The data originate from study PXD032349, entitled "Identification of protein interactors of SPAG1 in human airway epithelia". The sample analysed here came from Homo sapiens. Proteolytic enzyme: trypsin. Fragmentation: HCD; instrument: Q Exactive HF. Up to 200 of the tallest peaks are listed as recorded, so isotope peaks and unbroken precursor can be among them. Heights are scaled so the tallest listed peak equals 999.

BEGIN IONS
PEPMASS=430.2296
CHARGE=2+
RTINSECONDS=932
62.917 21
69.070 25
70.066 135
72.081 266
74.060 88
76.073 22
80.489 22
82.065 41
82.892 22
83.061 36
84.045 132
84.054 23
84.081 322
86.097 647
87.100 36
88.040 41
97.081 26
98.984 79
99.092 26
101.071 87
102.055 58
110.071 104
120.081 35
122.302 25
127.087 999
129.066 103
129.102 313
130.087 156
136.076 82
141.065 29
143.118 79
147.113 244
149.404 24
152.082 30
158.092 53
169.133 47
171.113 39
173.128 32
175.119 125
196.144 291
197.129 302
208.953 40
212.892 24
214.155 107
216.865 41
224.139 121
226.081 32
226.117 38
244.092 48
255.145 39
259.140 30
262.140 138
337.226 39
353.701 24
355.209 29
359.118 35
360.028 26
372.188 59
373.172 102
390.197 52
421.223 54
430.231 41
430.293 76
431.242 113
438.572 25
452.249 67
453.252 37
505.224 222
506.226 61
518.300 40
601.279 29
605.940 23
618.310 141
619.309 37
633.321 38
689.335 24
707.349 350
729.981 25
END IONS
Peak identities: 147.113 [y1 +K], 262.140 [y2 +D], 390.197 [y3 +Q], 505.224 [y4 +D], 618.310 [y5 +I], 129.102 [y1-H2O], 130.087 [y1-NH3], 372.188 [y3-H2O], 373.172 [y3-NH3], 601.279 [y5-NH3], 224.139 [b2-H2O], 337.226 [b3-H2O], 452.249 [b4-H2O], 101.071 [a1], 214.155 [a2], 421.223 [prec-H2O^2+], 430.231 [prec^2+], 359.118 [internal DQD], 84.045 [immonium Q-NH3], 84.081 [immonium K-NH3], 86.097 [immonium L/I], 88.040 [immonium D], 87.100 [immonium L/I 13C], 453.252 [b4-H2O 13C], 506.226 [y4 13C], 619.309 [y5 13C]
ID: QIIDQDK (prob. 0.99)
Chemical formula: C36H62N10O14
Theoretical neutral mass: 858.4447 Da
Mass error: -0.1 ppm
Backbone bonds with an ion: 5 of 6
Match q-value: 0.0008
From protein: Tight junction protein 1 (TJP1, Q07157)
Protein positions: 696-702